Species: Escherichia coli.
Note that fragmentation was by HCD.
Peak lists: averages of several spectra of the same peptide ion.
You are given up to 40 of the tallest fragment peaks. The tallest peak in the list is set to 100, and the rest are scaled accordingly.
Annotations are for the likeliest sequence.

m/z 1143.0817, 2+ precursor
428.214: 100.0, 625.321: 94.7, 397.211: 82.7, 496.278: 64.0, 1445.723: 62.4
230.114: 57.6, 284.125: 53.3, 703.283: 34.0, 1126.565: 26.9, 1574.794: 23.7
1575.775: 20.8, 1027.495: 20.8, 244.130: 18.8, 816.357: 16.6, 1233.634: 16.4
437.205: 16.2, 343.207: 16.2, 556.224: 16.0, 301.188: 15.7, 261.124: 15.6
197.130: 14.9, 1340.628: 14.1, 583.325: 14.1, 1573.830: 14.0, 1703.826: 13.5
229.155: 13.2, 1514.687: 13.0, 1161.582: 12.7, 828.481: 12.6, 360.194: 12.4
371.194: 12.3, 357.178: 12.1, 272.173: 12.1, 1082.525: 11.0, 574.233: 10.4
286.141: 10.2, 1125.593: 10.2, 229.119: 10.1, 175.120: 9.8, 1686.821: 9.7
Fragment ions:
y1 175.120
y2 272.173
y3 343.207
y7 828.481
y11 1233.634
y13 1445.723
y14 1574.794
b4 371.194
b6 583.325
y14 isotope 1575.775
Candidate peptides:
1) IAGEVIQEPDSGFNPFQIAPR (90%)
Molecular formula: C103H157N27O32
Intensity explained: 20%